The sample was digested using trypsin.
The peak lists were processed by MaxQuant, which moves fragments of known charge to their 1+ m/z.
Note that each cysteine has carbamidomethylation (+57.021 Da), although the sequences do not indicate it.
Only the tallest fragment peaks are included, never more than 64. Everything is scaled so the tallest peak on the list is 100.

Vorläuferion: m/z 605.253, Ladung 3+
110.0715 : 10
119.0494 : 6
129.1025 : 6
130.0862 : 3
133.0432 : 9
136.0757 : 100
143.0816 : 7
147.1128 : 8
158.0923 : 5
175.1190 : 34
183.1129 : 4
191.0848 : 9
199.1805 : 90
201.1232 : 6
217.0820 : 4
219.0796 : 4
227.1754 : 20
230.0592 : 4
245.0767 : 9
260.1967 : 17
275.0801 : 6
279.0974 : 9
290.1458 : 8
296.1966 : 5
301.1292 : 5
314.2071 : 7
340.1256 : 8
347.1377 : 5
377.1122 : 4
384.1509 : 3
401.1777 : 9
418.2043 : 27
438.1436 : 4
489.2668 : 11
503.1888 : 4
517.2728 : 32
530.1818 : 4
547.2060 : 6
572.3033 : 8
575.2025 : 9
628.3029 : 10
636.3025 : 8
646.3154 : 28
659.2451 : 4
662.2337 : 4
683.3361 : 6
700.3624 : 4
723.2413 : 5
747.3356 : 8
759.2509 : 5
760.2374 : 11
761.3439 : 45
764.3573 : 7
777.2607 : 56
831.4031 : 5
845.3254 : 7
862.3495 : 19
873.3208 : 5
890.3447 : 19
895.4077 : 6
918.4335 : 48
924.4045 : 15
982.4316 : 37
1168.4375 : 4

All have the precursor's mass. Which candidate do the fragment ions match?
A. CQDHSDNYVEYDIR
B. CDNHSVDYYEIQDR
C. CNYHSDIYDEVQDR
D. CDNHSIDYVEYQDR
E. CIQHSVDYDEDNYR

C: CNYHSDIYDEVQDR.

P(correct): 99%
What each peak is: 175.1190 y1; 290.1458 y2; 418.2043 y3; 517.2728 y4; 646.3154 y5; 761.3439 y6; 924.4045 y7; 275.0801 b2; 438.1436 b3; 575.2025 b4; 662.2337 b5; 777.2607 b6; 890.3447 b7; 1168.4375 b9; 158.0923 y1-NH3; 401.1777 y3-NH3; 628.3029 y5-H2O; 279.0974 b4-H2O++; 759.2509 b6-H2O; 760.2374 b6-NH3; 873.3208 b7-NH3; 133.0432 a1; 547.2060 a4; 862.3495 a7; 217.0820 internal-DE-CO; 245.0767 internal-DE; 301.1292 internal-YH; 340.1256 internal-HSD; 503.1888 internal-YHSD; 110.0715 Imm-H; 136.0757 Imm-Y